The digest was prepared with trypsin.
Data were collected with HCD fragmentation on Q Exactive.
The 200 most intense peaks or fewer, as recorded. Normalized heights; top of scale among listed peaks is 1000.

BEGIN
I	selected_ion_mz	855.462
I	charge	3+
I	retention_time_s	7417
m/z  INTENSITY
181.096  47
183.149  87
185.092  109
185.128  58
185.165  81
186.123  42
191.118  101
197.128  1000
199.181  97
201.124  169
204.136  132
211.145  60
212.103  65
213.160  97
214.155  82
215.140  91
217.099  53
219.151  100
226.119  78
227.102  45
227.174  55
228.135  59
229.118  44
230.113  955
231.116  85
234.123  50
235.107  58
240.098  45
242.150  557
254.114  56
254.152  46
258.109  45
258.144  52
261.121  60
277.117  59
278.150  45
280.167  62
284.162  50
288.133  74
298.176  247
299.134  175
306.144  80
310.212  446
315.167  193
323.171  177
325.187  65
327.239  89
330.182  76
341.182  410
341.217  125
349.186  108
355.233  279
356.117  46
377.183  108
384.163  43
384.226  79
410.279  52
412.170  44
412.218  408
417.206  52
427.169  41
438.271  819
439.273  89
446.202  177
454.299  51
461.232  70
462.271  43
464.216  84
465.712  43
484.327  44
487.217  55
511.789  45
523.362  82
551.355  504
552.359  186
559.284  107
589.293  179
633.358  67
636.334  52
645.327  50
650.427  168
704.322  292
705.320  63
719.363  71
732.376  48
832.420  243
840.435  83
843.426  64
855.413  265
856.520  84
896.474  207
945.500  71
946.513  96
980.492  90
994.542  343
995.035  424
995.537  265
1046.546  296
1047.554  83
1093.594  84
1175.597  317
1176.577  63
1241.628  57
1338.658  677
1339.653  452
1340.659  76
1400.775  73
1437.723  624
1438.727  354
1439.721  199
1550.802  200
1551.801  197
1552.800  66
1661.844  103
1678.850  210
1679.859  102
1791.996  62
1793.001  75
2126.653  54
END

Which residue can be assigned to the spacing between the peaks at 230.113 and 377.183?
They sit 147.070 apart, and that matches phenylalanine (F) (residue mass 147.068).

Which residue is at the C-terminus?
Lysine, K.

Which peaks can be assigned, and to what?
204.136 y2, 461.232 y4, 589.293 y5, 704.322 y6, 832.420 y7, 945.500 y8, 1046.546 y9, 1175.597 y10, 1338.658 y11, 1437.723 y12, 719.363 y12(2+), 1550.802 y13, 1678.850 y14, 896.474 y15(2+), 994.542 y17(2+), 230.113 b3, 377.183 b4, 464.216 b5, 186.123 y2-18, 315.167 y3-18, 1661.844 y14-17, 212.103 b3-18, 446.202 b5-18, 559.284 b6-18, 349.186 a4, 280.167 int SIP-18, 288.133 int AFS-18, 298.176 int SIP, 306.144 int AFS, 310.212 int IPV, 341.217 int VIQ, 355.233 int IQI, 438.271 int PVIQ, 454.299 int VIQI, 551.355 int PVIQI, 650.427 int PVIQIV, 231.116 b3 iso1, 439.273 int PVIQ iso1, 552.359 int PVIQI iso1, 705.320 y6 iso1, 995.035 y17(2+) iso1, 995.537 y17(2+) iso2, 1047.554 y9 iso1, 1339.653 y11 iso1, 1340.659 y11 iso2, 1438.727 y12 iso1, 1439.721 y12 iso2, 1551.801 y13 iso1, 1552.800 y13 iso2, 1679.859 y14 iso1

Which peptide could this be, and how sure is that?
* TGAFSIPVIQIVYETLKDQQEGK - very high, 99%

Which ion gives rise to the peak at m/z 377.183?
m/z 377.183 is b4: the first 4 residues (TGAF), charge 1+.

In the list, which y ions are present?
y2, y4, y5, y6, y7, y8, y9, y10, y11, y12, y13, y14, y15 and y17.